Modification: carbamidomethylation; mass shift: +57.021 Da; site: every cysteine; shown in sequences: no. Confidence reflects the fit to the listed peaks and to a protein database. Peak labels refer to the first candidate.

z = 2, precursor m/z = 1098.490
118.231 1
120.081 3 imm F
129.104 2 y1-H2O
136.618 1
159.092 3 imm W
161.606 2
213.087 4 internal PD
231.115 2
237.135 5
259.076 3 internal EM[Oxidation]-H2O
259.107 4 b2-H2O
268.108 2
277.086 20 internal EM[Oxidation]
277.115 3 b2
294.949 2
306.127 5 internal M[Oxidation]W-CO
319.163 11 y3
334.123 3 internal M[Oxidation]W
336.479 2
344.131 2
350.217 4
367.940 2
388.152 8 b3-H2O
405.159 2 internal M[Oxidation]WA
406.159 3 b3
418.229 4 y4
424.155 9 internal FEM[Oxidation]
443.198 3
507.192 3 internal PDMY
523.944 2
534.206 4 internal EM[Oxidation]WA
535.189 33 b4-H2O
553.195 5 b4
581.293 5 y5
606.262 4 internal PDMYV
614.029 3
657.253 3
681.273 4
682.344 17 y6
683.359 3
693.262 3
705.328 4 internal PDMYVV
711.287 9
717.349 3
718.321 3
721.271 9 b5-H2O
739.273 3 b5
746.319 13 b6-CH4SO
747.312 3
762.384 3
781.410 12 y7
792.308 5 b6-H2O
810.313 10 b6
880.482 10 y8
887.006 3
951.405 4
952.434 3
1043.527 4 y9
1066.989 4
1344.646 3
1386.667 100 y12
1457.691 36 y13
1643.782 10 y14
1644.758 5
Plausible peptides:
  EFEM[Oxidation]WAPDMYVVTYVGDK | 0.99
Modifications: oxidation on M4 | Calculated monoisotopic mass: 2194.9591 Da | Protein match: Chromodomain-helicase-DNA-binding protein 4 (CHD4, Q14839) | Location: 793-810 | Organism: Homo sapiens | Order not fixed by the main ion series: E1-F2, P7-M9, G16-K18

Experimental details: Sample source (organism): Homo sapiens. Protein cleavage by trypsin. Fragment ions were generated by HCD.